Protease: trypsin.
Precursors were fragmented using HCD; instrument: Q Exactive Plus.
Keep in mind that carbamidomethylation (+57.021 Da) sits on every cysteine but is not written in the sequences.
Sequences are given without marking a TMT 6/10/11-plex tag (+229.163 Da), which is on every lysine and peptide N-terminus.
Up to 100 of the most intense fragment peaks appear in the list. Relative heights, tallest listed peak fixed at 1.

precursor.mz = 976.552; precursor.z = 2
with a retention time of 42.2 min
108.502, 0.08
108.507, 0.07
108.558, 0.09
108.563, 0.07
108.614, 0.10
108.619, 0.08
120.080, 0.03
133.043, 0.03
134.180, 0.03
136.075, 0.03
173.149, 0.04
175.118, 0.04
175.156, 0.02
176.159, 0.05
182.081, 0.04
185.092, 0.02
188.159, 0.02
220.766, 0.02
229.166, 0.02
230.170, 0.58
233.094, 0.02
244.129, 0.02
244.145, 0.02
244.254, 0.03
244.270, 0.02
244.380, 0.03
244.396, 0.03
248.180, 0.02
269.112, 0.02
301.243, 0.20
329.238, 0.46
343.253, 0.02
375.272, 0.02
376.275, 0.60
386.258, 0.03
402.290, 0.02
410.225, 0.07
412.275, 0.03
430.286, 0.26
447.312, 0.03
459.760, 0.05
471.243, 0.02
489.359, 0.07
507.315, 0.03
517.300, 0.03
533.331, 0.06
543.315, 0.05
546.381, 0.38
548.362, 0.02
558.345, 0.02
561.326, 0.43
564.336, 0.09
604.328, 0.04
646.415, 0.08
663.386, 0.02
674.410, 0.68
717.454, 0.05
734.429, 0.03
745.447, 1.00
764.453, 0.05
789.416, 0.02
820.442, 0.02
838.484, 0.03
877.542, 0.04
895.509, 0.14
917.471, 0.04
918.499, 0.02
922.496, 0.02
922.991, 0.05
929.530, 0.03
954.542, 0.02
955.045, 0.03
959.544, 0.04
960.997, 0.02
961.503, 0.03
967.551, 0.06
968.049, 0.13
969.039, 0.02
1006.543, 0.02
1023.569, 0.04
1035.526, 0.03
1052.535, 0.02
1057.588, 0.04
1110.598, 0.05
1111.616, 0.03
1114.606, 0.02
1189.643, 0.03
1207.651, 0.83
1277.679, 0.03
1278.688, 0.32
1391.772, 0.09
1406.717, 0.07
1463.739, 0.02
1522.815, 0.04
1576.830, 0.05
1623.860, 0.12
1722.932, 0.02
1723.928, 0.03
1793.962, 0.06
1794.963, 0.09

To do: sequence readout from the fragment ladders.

The neutral mass is 1951.089 Da for the 2+ precursor at m/z 976.552.

y ladder (C-terminus first), start = water + proton (19.018):
y1 376.275: +357.257 = K(+229.16)
y2 489.359: +113.084 = L/I
y3 546.381: +57.022 = G
y5 838.484: +292.103 = perhaps E + Y (order unknown)
y6 895.509: +57.025 = G
y7 1023.569: +128.060 = Q
y8 1110.598: +87.029 = S
y9 1207.651: +97.053 = P
y10 1278.688: +71.037 = A
y11 1391.772: +113.084 = L/I
y12 1522.815: +131.043 = M
y13 1623.860: +101.045 = T
Whole peptide (MH+) minus the last y ion: 328.24 = V with the terminal +229.16

Reading from the N-terminal end, the b series starts at a proton (1.007):
b1 329.238: +328.231 = V with the terminal +229.16
b2 430.286: +101.048 = T
b3 561.326: +131.040 = M
b4 674.410: +113.084 = L/I
b5 745.447: +71.037 = A
b7 929.530: +184.083 = perhaps P + S (order unknown)
b8 1057.588: +128.058 = Q
b9 1114.606: +57.018 = G
b10 1277.679: +163.073 = Y
b11 1406.717: +129.038 = E
b12 1463.739: +57.022 = G
b13 1576.830: +113.091 = L/I
How far from the last b ion to MH+ minus water? 357.26 = K(+229.16)

It matches VTMLAPSQGYEGIK, which is 1951.085 Da by calculation. The mass differences alone cannot distinguish L from I.

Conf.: almost certain
What each peak is: 136.075 imm Y, 185.092 internal-PS, 230.170 intact tag, 233.094 internal-TM, 301.243 a(1), 329.238 b(1), 376.275 y(1), 402.290 a(2), 412.275 b(2)-H2O, 430.286 b(2), 489.359 y(2), 533.331 a(3), 543.315 b(3)-H2O, 546.381 y(3), 561.326 b(3), 604.328 y(9)^2, 646.415 a(4), 674.410 b(4), 717.454 a(5), 745.447 b(5), 838.484 y(5), 895.509 y(6), 929.530 b(7), 967.551 precursor-H2O^2, 968.049 precursor-H2O^2 isotope, 1006.543 y(7)-NH3, 1023.569 y(7), 1057.588 b(8), 1110.598 y(8), 1114.606 b(9), 1189.643 y(9)-H2O, 1207.651 y(9), 1277.679 b(10), 1278.688 y(10), 1391.772 y(11), 1406.717 b(11), 1463.739 b(12), 1522.815 y(12), 1576.830 b(13), 1623.860 y(13)